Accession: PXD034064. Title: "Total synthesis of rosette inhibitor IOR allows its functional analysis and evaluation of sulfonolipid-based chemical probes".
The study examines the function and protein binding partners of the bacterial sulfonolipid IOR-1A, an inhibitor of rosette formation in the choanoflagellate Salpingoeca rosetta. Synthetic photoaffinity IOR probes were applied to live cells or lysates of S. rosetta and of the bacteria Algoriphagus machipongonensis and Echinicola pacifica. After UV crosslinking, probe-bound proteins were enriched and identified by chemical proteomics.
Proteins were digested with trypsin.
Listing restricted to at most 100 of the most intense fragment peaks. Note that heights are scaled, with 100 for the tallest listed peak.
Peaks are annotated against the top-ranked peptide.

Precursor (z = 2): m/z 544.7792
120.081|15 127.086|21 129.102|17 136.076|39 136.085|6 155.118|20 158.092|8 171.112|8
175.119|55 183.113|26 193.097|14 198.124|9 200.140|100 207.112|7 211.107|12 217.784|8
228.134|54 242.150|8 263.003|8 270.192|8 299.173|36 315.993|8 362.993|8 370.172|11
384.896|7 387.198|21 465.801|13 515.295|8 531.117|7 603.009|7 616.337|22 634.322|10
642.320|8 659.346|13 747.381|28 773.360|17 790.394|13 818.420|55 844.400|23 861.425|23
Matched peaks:
- a2+, 200.140
- y1+, 175.119
- b2+, 228.134
- b3+, 299.173
- y7-NH3+, 844.400
- y7+, 861.425
- y3+, 387.198
- y6-NH3+, 773.360
- y5+, 659.346
- y6+, 790.394
- b2-NH3+, 211.107
- y3-NH3+, 370.172
- y1-NH3+, 158.092
- y5-NH3+, 642.320
Peptide: NLAMTK(+43.01)PDR
Certainty: 0.50